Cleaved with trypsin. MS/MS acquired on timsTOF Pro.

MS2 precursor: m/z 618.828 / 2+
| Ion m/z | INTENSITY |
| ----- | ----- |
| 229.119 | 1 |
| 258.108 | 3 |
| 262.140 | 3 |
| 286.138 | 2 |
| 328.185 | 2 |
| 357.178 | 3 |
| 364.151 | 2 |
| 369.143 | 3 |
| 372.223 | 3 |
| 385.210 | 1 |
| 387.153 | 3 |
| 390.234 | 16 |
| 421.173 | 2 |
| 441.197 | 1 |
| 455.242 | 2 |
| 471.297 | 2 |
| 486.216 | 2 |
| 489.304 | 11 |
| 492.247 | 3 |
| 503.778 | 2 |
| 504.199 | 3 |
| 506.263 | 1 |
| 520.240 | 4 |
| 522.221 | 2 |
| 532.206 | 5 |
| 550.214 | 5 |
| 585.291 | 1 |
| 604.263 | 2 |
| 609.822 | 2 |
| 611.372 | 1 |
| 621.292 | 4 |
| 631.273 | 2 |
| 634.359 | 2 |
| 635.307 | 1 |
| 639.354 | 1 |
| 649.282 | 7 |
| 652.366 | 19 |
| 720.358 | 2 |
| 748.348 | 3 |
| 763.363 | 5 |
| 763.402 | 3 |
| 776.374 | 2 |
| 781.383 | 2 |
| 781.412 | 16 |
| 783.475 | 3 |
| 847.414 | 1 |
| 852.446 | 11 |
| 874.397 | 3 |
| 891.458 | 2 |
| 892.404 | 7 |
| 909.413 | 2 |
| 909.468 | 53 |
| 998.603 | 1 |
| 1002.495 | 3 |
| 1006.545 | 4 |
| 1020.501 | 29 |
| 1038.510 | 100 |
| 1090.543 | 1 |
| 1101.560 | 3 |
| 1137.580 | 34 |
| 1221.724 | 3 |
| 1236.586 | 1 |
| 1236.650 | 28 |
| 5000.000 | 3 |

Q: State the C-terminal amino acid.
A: Lysine, i.e. K.

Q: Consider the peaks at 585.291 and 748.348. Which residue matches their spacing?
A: Observed 163.057, residue mass 163.063, matched to tyrosine (Y).

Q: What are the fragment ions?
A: y2 +DK 262.140, y3 +K 390.234, y4 +V 489.304, y5 +Y 652.366, y6 +E 781.412, y7 +A 852.446, y8 +G 909.468, y8 2+ 455.242, y9 +E 1038.510, y10 +V 1137.580, b3 +VVE 328.185, b4 +G 385.210, b6 +AE 585.291, b7 +Y 748.348, b8 +V 847.414, b10 +KD 1090.543, y3-H2O 372.223, y4-H2O 471.297, y5-H2O 634.359, y6-H2O 763.402, y8-H2O 891.458, y9-H2O 1020.501, a7 720.358, precursor-H2O 2+ 609.822, precursor 1236.650, int(VE) 229.119, int(EGA) 258.108, int(VEG) 286.138, int(VEGA) 357.178, int(AEY) 364.151, int(EGAE) 387.153, int(GAEY) 421.173, int(YVKD) 506.263

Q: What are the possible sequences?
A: VVEGAEYVKDK
Estimated confidence: 0.99

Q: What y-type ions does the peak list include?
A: y2, y3, y4, y5, y6, y7, y8, y9 and y10.

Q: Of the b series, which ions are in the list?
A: b3, b4, b6, b7, b8 and b10.

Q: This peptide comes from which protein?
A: Lea-1B' (D4NWG0), residues 54 to 64 (not unique: other genes encoding it, 1).